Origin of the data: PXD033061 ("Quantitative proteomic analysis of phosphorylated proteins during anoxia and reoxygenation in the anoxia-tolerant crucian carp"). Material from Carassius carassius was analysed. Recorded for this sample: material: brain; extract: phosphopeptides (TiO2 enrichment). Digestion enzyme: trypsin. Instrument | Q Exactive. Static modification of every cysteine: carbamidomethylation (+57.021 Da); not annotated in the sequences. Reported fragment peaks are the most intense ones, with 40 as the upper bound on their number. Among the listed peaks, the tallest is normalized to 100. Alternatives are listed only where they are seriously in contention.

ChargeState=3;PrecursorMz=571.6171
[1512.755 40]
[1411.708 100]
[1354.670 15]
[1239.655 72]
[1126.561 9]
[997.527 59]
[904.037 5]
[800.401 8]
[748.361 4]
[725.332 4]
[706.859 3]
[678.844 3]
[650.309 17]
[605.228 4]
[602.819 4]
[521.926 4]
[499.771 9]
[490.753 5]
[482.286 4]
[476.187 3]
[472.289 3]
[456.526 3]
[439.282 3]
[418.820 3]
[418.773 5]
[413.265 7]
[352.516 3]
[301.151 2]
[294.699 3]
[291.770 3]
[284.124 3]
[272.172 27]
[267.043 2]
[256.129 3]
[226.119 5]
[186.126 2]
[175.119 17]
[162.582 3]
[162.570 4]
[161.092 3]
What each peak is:
* 175.119 = y1 +R
* 997.527 = y8
* 1126.561 = y9 +E
* 1239.655 = y10 +L
* 1354.670 = y11 +D
* 1411.708 = y12 +G
* 1512.755 = y13 +T
* 800.401 = y14^2+ +S
* 482.286 = y4-NH3
* 490.753 = y8-NH3^2+
* 748.361 = y13-NH3^2+
* 284.124 = b3-H2O
Candidate peptides:
* [+42.0106]-ASTGDLEPTHYPARR (99%)
Matched intensity: 71%
Cleavages seen: 8 of 14
Residues whose order the peaks leave open: P8-R14